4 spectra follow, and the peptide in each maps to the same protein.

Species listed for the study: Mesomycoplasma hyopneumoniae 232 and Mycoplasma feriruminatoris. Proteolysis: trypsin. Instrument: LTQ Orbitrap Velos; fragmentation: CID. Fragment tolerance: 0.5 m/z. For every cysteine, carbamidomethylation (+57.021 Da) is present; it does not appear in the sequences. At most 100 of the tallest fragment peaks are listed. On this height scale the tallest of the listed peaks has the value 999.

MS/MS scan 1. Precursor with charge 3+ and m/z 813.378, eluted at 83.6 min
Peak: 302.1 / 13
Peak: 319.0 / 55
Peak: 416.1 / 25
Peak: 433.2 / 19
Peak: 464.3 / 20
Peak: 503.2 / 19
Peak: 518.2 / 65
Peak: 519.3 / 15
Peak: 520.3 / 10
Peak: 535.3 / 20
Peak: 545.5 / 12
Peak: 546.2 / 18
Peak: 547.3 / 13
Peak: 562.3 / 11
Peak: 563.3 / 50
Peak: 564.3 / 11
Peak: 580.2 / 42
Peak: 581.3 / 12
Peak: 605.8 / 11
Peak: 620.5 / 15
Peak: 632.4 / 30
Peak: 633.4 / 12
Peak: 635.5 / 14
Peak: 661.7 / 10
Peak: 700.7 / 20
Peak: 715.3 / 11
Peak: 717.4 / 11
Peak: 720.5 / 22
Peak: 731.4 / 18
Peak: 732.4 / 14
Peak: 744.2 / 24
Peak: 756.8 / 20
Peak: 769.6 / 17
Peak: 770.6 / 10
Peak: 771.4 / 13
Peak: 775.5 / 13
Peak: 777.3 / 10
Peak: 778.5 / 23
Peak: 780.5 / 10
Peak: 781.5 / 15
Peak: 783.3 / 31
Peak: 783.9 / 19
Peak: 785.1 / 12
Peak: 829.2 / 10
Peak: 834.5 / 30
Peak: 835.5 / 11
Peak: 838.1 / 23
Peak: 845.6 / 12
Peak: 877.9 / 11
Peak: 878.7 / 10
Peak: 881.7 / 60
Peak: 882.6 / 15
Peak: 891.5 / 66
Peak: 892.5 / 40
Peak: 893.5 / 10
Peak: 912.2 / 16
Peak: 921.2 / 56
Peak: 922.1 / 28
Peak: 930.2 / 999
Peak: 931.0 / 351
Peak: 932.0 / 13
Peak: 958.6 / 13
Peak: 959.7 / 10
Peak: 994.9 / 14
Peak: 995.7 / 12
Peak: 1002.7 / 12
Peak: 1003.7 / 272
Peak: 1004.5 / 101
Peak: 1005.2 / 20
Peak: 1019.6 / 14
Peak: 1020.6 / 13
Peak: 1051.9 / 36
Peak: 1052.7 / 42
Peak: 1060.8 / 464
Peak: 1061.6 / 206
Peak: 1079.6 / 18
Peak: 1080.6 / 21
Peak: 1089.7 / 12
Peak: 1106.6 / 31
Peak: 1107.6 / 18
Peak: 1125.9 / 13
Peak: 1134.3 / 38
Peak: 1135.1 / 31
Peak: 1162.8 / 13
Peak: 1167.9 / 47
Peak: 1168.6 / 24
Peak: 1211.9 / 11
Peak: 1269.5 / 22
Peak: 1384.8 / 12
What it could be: {"NGFNFPSSTFEHDNLVEINEK": "99%"}
Interpreted peaks:
* 930.2 = y16++
* 1060.8 = y18++
* 1003.7 = y17++
* 881.7 = y15++
* 319.0 = b3
* 563.3 = b5-NH3
* 580.2 = b5
* 1134.3 = y19++
* 834.5 = b8-NH3
* 632.4 = y5
* 416.1 = b4-NH3
* 744.2 = y12++
* 838.1 = y14++
* 581.3 = b5 iso1
* 633.4 = y5 iso1
* 835.5 = b8-NH3 iso1
* 564.3 = b5-NH3 iso1

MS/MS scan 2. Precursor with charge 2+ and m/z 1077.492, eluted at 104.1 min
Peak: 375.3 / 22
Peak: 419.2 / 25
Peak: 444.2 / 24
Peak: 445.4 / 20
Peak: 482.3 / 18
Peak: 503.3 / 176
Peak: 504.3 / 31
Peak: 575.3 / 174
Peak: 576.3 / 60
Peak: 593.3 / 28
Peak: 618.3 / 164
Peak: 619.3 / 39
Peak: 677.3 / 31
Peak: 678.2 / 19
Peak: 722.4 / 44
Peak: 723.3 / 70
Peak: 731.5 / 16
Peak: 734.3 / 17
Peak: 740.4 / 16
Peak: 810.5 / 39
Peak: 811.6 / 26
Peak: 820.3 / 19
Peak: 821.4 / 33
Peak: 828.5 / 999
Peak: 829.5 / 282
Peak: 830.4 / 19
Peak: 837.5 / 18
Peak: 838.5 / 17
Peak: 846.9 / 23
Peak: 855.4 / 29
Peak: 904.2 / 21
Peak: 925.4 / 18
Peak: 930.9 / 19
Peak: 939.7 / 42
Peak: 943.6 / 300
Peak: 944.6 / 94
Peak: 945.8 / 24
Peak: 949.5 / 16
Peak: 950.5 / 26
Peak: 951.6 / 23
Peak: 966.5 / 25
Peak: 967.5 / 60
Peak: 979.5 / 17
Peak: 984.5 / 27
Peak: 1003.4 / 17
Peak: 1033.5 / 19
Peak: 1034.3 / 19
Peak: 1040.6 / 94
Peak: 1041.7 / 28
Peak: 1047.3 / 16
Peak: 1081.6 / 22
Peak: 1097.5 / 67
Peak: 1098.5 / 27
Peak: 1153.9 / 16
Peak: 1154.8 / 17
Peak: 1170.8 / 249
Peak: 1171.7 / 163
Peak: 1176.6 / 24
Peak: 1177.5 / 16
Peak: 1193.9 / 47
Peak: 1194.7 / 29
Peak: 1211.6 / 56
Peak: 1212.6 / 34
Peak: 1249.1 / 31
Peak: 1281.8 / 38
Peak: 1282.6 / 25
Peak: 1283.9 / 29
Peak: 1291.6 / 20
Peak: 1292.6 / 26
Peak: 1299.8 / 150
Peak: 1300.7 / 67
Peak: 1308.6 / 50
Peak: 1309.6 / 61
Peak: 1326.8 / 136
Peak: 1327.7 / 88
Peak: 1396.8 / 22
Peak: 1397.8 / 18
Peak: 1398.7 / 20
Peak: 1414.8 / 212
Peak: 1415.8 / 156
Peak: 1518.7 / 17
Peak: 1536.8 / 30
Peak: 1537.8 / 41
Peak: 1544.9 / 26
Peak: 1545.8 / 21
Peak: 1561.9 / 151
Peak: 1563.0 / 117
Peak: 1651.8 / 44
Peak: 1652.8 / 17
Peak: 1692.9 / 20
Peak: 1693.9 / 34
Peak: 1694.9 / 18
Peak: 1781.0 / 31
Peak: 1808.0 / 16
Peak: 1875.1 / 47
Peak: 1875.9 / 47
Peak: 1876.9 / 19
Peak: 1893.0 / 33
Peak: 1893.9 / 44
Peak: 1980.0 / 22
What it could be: {"EFANMFDELNDPIDQLSR": "99%"}
Interpreted peaks:
* 828.5 = y7
* 943.6 = y8
* 829.5 = y7 iso1
* 1170.8 = y10
* 1414.8 = y12
* 503.3 = y4
* 575.3 = b5-H2O
* 618.3 = y5
* 1171.7 = y10 iso1
* 1415.8 = y12 iso1
* 1561.9 = y13
* 1299.8 = y11
* 1326.8 = b11
* 1563.0 = y13 iso1
* 1040.6 = y9-NH3
* 944.6 = y8 iso1
* 1327.7 = b11 iso1
* 723.3 = b6-NH3
* 1097.5 = b9
* 1300.7 = y11 iso1
* 1309.6 = b11-NH3
* 967.5 = b8-NH3
* 1211.6 = b10
* 1308.6 = b11-H2O
* 1875.1 = b16-H2O
* 1893.9 = b16 iso1
* 1651.8 = b14
* 722.4 = b6-H2O
* 939.7 = y16++
* 810.5 = y7-H2O
* 619.3 = y5 iso1
* 1281.8 = y11-H2O
* 1212.6 = b10 iso1
* 1893.0 = b16
* 504.3 = y4 iso1
* 1536.8 = b13
* 855.4 = b7
* 1041.7 = y9-NH3 iso1
* 593.3 = b5
* 1098.5 = b9 iso1
* 984.5 = b8
* 1544.9 = y13-NH3
* 966.5 = b8-H2O
* 1282.6 = y11-H2O iso1
* 444.2 = b4-H2O
* 375.3 = y3
* 1396.8 = y12-H2O
* 1980.0 = b17
* 904.2 = y15++
* 1545.8 = y13-NH3 iso1
* 1652.8 = b14 iso1
* 740.4 = b6
* 731.5 = y6

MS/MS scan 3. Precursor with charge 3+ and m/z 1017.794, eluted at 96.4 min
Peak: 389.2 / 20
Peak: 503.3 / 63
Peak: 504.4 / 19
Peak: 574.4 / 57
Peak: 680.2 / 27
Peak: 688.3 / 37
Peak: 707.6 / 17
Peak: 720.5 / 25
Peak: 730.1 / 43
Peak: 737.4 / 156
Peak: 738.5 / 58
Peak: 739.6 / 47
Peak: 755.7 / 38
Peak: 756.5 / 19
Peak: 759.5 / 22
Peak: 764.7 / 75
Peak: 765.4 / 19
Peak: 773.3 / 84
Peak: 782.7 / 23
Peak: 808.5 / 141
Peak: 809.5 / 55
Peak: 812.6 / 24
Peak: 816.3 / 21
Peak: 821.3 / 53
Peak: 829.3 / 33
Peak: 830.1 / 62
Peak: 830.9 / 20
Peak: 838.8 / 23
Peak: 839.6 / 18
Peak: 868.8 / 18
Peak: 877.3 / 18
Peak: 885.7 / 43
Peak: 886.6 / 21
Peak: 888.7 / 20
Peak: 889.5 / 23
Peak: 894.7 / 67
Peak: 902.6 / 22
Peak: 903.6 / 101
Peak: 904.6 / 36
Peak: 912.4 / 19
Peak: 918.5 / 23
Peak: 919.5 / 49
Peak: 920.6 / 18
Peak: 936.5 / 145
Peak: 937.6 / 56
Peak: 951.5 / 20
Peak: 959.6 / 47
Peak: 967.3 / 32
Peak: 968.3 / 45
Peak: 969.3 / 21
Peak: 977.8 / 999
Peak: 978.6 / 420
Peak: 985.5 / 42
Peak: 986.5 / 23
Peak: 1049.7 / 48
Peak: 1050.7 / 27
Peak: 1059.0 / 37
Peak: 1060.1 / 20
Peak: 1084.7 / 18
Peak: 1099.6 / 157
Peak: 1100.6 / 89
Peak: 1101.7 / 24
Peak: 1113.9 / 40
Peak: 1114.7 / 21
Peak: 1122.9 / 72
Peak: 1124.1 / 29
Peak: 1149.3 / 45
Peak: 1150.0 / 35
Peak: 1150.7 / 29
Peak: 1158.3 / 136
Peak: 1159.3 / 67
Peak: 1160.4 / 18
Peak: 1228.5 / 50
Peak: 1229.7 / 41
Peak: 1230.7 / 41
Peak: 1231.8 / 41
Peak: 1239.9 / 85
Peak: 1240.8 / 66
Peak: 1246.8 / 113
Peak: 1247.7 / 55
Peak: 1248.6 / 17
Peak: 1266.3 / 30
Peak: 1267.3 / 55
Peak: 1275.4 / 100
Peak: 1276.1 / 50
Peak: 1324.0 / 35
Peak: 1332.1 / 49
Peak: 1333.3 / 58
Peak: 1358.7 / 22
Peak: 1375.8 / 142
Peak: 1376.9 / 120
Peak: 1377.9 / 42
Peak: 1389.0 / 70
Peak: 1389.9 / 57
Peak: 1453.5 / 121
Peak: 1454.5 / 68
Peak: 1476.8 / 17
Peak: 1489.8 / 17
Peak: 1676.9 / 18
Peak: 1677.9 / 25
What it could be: {"NEGFDSTHNPEFTSIEFYQAYANLEK": "99%"}
Interpreted peaks:
* 1099.6 = y9
* 737.4 = y6
* 936.5 = y8
* 1375.8 = y11
* 808.5 = y7
* 1158.3 = b20++
* 1453.5 = b25++
* 1376.9 = y11 iso1
* 1246.8 = y10
* 903.6 = b16++ or y15-H2O++
* 1275.4 = b22++
* 1100.6 = y9 iso1
* 1239.9 = b21++
* 773.3 = b14-H2O++
* 503.3 = y4
* 738.5 = y6 iso1
* 574.4 = y5
* 937.6 = y8 iso1
* 1247.7 = y10 iso1
* 809.5 = y7 iso1
* 1228.5 = b11
* 1332.1 = b23++
* 918.5 = y8-H2O
* 389.2 = y3
* 504.4 = y4 iso1

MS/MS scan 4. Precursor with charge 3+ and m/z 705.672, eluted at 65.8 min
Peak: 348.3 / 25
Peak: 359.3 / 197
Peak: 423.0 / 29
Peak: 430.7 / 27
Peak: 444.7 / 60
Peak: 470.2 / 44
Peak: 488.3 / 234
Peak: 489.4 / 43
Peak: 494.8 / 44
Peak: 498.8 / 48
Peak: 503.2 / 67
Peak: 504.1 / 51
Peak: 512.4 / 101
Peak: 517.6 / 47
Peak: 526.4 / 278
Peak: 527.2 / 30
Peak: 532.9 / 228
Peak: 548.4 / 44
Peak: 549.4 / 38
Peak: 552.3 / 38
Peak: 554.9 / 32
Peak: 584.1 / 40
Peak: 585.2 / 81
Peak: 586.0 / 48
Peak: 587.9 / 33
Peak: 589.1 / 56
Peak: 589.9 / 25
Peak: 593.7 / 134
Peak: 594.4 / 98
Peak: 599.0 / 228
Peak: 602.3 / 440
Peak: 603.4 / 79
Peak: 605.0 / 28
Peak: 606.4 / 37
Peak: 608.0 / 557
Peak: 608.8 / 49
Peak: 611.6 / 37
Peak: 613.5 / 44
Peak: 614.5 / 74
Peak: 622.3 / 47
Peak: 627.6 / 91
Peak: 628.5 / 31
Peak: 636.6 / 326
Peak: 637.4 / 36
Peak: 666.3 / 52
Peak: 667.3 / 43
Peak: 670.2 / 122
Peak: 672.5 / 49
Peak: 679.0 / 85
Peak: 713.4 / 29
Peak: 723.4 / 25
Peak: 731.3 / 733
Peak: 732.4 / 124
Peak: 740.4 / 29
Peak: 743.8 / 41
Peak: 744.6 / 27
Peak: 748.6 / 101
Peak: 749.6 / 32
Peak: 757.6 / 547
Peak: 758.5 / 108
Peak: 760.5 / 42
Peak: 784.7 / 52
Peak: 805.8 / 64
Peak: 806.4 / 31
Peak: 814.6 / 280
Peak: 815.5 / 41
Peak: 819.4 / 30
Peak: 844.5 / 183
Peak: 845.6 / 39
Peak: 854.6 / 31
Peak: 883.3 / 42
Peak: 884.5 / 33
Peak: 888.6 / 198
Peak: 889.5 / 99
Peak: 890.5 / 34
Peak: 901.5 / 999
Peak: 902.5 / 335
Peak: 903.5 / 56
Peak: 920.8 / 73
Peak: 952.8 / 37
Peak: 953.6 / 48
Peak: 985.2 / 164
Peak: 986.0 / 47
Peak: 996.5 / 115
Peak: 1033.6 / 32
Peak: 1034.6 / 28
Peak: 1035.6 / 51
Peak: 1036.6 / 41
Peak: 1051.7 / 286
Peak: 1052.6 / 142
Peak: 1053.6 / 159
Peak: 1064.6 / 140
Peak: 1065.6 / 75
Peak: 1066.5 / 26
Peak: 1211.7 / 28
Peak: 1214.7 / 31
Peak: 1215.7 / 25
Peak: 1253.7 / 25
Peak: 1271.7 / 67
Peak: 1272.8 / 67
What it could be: {"SLHPLPDQYYGIENPDEK": "99%"}
Interpreted peaks:
* 901.5 = y8
* 731.3 = y6
* 608.0 = b10++
* 757.6 = b13++
* 602.3 = y5
* 902.5 = y8 iso1
* 636.6 = b11++
* 1051.7 = b9
* 814.6 = b14++
* 526.4 = b9++
* 488.3 = y4
* 532.9 = y9++
* 599.0 = b10-H2O++
* 888.6 = b8
* 844.5 = y7
* 985.2 = b17++
* 1052.6 = b9 iso1
* 1064.6 = y9
* 732.4 = y6 iso1
* 748.6 = b13-H2O++
* 627.6 = b11-H2O++
* 603.4 = y5 iso1
* 1065.6 = y9 iso1
* 1271.7 = b11
* 1272.8 = b11 iso1
* 548.4 = b5
* 489.4 = y4 iso1
* 760.5 = b7
* 845.6 = y7 iso1
* 1214.7 = b10
* 713.4 = y6-H2O
* 1215.7 = b10 iso1
* 1253.7 = b11-H2O

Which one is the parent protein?
Lysine--tRNA ligase (lysS, Q4A8F8, Mesomycoplasma hyopneumoniae).

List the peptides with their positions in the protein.
NGFNFPSSTFEHDNLVEINEK (24-44), SLHPLPDQYYGIENPDEK (135-152), NEGFDSTHNPEFTSIEFYQAYANLEK (250-275), EFANMFDELNDPIDQLSR (407-424).

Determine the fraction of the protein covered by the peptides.
83 of 491 residues; coverage 17%.